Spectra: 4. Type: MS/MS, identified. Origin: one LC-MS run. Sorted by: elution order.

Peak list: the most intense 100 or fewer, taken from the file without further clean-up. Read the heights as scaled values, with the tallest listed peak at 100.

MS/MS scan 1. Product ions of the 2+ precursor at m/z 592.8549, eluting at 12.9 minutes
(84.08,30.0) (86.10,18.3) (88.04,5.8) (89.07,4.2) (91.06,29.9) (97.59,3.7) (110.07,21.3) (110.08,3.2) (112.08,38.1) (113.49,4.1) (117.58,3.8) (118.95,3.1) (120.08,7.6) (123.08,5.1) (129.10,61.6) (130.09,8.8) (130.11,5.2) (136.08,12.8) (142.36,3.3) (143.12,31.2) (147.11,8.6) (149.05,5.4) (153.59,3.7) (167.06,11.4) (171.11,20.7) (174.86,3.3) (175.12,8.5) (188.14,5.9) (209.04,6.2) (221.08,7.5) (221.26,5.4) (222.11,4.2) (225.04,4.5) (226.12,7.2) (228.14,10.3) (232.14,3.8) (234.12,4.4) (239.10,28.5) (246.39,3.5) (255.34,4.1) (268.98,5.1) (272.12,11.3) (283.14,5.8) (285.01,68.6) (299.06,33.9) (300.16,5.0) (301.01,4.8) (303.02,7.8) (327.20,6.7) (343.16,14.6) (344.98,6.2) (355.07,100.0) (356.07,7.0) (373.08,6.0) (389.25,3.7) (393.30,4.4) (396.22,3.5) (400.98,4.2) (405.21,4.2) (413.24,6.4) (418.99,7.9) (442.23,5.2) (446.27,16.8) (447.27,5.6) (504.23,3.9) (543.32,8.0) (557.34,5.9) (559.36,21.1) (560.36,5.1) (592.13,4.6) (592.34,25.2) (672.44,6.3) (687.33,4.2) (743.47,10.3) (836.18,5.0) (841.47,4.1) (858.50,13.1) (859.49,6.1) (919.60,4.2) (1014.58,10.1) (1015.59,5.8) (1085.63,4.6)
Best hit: VAK(fo)DAILGNKK
Reliability: high
Runners-up: -
Matched intensity: 35%
Ions assigned:
147.11,y1 +K
389.25,y3 +NK
446.27,y4 +G
559.36,y5 +L
672.44,y6 +I
743.47,y7 +A
858.50,y8 +D
1014.58,y9 +K(fo)
1085.63,y10 +A
543.32,y10^2+
171.11,b2 +VA
327.20,b3 +K(fo)
442.23,b4 +D
129.10,y1-18
130.09,y1-17
841.47,y8-17
143.12,a2
343.16,internal AK(fo)D
84.08,imm(K-17)
86.10,imm(L/I)
88.04,imm(D)
130.11,y1-18 isotope
447.27,y4 isotope
560.36,y5 isotope
1015.59,y9 isotope

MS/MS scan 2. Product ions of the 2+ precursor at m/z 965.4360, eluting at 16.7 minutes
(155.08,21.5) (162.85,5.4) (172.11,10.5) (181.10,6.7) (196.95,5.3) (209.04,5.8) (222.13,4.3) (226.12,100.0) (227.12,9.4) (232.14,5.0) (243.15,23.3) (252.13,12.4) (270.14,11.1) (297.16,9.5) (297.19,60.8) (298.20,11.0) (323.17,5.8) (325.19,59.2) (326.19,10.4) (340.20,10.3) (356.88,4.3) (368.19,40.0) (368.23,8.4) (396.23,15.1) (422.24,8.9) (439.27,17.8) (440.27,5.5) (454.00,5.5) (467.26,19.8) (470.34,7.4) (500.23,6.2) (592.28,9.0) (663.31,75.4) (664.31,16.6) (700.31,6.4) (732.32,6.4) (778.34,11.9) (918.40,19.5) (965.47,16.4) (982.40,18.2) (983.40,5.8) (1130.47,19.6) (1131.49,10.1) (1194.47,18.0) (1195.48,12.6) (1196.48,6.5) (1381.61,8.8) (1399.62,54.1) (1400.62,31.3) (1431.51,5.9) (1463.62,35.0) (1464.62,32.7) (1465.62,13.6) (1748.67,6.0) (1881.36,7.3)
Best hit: AAPGAVPTAPDGM(ox)N(deam)ASGSEGR
Reliability: high
Runners-up: -
Matched intensity: 70%
Ions assigned:
232.14,y2 +GR
592.28,y6
663.31,y7 +A
778.34,y8 +N(deam)
982.40,y10 +GM(ox)
1194.47,y12 +PD
1463.62,y15 +PTA
732.32,y15^2+
297.16,b4
368.19,b5 +A
467.26,b6 +V
918.40,y10-64
1399.62,y15-64
340.20,a5
439.27,a6
226.12,internal APG
252.13,internal PTA-18
270.14,internal PTA
325.19,internal PGAV
422.24,internal PGAVP
227.12,internal APG isotope
326.19,internal PGAV isotope
440.27,a6 isotope
664.31,y7 isotope
983.40,y10 isotope
1195.48,y12 isotope
1196.48,y12 2nd isotope
1400.62,y15-64 isotope
1464.62,y15 isotope
1465.62,y15 2nd isotope

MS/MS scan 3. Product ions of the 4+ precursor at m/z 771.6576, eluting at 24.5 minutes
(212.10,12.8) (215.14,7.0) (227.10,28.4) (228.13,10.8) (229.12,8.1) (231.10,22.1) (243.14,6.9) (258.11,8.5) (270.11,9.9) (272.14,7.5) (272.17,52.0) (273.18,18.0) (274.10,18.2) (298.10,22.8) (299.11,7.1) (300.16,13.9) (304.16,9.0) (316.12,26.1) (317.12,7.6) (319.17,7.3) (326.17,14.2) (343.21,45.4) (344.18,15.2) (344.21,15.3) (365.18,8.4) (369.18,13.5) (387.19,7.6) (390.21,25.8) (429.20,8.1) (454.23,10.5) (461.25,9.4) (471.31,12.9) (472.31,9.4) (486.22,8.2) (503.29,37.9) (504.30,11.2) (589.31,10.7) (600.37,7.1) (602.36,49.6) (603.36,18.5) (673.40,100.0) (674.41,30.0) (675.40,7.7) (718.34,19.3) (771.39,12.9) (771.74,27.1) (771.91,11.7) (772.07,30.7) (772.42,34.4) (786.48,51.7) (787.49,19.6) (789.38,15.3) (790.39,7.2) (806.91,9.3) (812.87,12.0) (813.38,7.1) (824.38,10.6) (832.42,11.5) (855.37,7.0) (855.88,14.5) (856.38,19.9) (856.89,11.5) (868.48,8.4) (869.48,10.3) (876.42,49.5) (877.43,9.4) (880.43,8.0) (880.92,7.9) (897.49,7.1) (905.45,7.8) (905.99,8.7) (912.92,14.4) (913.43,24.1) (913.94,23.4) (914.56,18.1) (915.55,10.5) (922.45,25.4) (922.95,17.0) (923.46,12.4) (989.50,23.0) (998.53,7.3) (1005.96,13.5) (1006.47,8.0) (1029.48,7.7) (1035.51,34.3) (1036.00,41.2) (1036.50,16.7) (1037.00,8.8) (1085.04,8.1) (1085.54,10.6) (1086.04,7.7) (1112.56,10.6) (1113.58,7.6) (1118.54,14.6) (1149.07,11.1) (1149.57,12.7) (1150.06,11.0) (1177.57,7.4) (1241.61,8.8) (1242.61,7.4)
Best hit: TELIKQYRQHEADSGSPEVQIAVLTNR picked at isotope +1
Reliability: high
Runners-up: -
Matched intensity: 44%
Ions assigned:
390.21,y3 +TNR
503.29,y4 +L
602.36,y5 +V
673.40,y6 +A
786.48,y7 +I
231.10,b2 +TE
344.18,b3 +L
806.91,b13^2+
922.45,b16^2+ +SGS
1035.51,b18^2+ +PE
1085.04,b19^2+ +V
1149.07,b20^2+ +Q
272.14,y2-17
326.17,b3-18
274.10,internal ADS
298.10,internal EAD-18
316.12,internal EAD
454.23,internal PEVQ
299.11,internal EAD-18 isotope
317.12,internal EAD isotope
504.30,y4 isotope
603.36,y5 isotope
674.41,y6 isotope
675.40,y6 2nd isotope
787.49,y7 isotope
922.95,b16^2+ isotope
923.46,b16^2+ 2nd isotope
1036.00,b18^2+ isotope
1036.50,b18^2+ 2nd isotope
1037.00,b18^2+ 3rd isotope
1085.54,b19^2+ isotope
1086.04,b19^2+ 2nd isotope
1149.57,b20^2+ isotope
1150.06,b20^2+ 2nd isotope

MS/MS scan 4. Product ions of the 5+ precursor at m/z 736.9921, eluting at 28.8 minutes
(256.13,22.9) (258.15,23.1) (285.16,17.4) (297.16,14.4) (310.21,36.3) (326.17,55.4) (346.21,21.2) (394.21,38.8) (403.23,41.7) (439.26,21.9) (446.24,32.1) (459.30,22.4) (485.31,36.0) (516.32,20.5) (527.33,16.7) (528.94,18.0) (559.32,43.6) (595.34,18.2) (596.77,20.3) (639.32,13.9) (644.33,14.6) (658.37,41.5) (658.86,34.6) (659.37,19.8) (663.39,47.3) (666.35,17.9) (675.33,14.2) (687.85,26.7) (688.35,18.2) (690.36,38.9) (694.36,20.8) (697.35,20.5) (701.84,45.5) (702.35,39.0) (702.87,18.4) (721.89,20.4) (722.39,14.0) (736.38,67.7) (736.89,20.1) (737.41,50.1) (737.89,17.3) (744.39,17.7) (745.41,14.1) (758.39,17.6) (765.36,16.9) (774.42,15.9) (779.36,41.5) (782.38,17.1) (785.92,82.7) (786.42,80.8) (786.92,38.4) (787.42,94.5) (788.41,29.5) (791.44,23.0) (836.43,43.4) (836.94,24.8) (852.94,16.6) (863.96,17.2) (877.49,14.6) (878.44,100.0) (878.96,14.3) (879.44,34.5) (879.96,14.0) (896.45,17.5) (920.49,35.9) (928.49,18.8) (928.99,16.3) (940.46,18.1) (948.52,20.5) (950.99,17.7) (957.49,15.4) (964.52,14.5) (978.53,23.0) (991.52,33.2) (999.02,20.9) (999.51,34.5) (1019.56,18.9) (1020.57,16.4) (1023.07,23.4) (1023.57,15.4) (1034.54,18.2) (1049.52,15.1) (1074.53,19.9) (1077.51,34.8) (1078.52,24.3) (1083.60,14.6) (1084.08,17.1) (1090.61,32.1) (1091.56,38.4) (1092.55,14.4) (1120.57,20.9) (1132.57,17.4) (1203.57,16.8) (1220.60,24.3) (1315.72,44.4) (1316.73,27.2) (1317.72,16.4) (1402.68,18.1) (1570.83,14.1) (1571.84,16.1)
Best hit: IPIDPAIRDGGDTGHPIVVADPASPQAAAFRDIAQK picked at isotope +1
Reliability: high
Runners-up: -
Matched intensity: 30%
Ions assigned:
346.21,y3 +AQK
459.30,y4 +I
877.49,y7 +FRD
948.52,y8 +A
1019.56,y9 +A
1090.61,y10 +A
1315.72,y12 +PQ
658.37,y12^2+
1570.83,y15 +PAS
785.92,y15^2+
878.96,y17^2+ +AD
928.49,y18^2+ +V
1402.68,y28^2+
439.26,b4
758.39,b15^2+
1074.53,b32^3+
258.15,y2-17
256.13,internal PAS
297.16,internal PQA
310.21,internal PIV
326.17,internal PID
595.34,internal PIVVAD
658.86,y12^2+ isotope
659.37,y12^2+ 2nd isotope
786.42,y15^2+ isotope
1020.57,y9 isotope
1316.73,y12 isotope
1317.72,y12 2nd isotope
1571.84,y15 isotope

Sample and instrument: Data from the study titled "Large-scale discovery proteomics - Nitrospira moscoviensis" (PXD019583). The biological source of the sample is Nitrospira moscoviensis. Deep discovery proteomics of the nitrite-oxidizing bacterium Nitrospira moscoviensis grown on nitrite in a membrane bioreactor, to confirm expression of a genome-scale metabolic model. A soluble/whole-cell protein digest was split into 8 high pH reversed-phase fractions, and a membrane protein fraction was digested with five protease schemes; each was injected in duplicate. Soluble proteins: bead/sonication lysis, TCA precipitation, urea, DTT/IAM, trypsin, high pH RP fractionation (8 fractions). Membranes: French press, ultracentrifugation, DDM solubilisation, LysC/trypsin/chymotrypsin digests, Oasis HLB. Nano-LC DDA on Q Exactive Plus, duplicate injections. Conditions of this sample: strain: M-1; genome: NZ_CP011801.1; material: cells; medium: NOB mineral salts medium with nitrite; setting: membrane bioreactor, steady state; extract: membrane protein fraction (DDM solubilised). Protease: trypsin.